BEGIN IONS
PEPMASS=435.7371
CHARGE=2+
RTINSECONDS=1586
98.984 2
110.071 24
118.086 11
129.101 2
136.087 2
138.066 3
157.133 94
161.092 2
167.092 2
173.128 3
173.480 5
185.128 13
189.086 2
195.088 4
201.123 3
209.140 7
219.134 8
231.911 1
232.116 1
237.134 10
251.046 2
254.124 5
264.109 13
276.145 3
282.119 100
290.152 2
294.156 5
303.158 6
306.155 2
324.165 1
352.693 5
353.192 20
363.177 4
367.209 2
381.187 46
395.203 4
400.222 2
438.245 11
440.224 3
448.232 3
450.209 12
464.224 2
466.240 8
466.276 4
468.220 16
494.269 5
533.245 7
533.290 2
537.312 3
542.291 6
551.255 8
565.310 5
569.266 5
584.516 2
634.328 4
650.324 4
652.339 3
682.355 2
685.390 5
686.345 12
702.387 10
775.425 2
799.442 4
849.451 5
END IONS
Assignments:
y1: 118.086
y2: 219.134
y5: 542.291
y7: 686.345
y8^2: 400.222
b2: 185.128
b5: 466.240
b6: 565.310
b7: 652.339
y2-18: 201.123
b5-18: 448.232
b7-18: 634.328
a2: 157.133
a5: 438.245
a6: 537.312
internal SGH-18: 264.109
internal SGH: 282.119
internal GHV: 294.156
internal HVS-18: 306.155
internal HVS: 324.165
internal SGHV: 381.187
internal LSGH: 395.203
imm(H): 110.071
Best candidate: ALSGHVSTV
Estimated probability: 0.99
Not ruled out: none found
Mods: none
Elemental formula: C37H63N11O13
Calculated monoisotopic mass: 869.4607 Da
Mass error: -1.2 ppm
Share of listed intensity explained: 66%
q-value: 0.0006
Protein: Inversin (INVS, Q9Y283)
Location: 365-373
Taxon: Homo sapiens
Measured neutral mass: 869.460 Da
Order not fixed by the main ion series: S3-G4

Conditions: Sample origin: Homo sapiens. Conditions of this sample: run type: fraction series; strain: SK-N-MC expressing HLA-A*02:01; material: cells; health: Ewing sarcoma; treatment: untreated; extract: HLA class I peptides (bb7.2 immunoprecipitation); fraction: 10. The peptides were analyzed without enzymatic digestion. Recorded on Orbitrap Fusion.